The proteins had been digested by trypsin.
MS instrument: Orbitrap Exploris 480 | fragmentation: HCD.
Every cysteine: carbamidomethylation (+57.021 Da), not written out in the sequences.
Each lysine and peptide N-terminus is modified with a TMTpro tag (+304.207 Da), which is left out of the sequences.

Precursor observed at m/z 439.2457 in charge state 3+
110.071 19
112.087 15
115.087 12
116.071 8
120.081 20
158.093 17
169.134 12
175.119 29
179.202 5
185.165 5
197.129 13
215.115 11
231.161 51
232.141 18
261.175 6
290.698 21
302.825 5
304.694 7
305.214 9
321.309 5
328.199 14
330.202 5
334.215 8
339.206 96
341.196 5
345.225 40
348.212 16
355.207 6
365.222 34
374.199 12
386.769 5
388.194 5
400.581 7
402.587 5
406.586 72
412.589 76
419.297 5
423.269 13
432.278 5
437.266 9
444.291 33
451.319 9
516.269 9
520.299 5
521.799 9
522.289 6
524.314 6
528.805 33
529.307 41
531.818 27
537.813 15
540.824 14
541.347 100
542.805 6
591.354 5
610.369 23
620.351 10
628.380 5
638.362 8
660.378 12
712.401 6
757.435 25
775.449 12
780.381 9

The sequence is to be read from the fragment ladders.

The precursor at m/z 439.2457, charge 3+, has a neutral mass of 1314.715 Da.

y ions: C-terminus first, starting mass water plus a proton (19.018):
y1 175.119: +156.101 = R
y2 232.141: +57.022 = G
y3 345.225: +113.084 = L/I
y4 444.291: +99.066 = V
y5 541.347: +97.056 = P
Taking the last y ion from MH+ leaves 774.38 = a gap of unknown composition

Combined: [774.38 Da]PVLGR. These steps give only the mass of each gap. Leu and Ile weigh the same, so both are written L.

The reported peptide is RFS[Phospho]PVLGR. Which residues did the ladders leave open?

[TMTpro]-RFS[Phospho] accounts for the 774.38 gap (calc. 774.375).
Peptide mass: 1314.713 Da (calculated).

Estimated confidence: very high
Peak annotations:
R-NH3 immonium	112.087
F immonium	120.081
y1-NH3	158.093
internal PV-CO	169.134
y1	175.119
internal PV	197.129
y2-NH3	215.115
b1²⁺	231.161
y2	232.141
b2²⁺	304.694
tag ion	305.214
y3-NH3	328.199
b3-H3PO4²⁺	339.206
y3	345.225
b3²⁺	388.194
p-H3PO4³⁺	406.586
b5-H3PO4²⁺	437.266
y4	444.291
y5-NH3	524.314
y5	541.347
b6²⁺	542.805
b2-NH3	591.354
y6-H3PO4	610.369
y7-H3PO4	757.435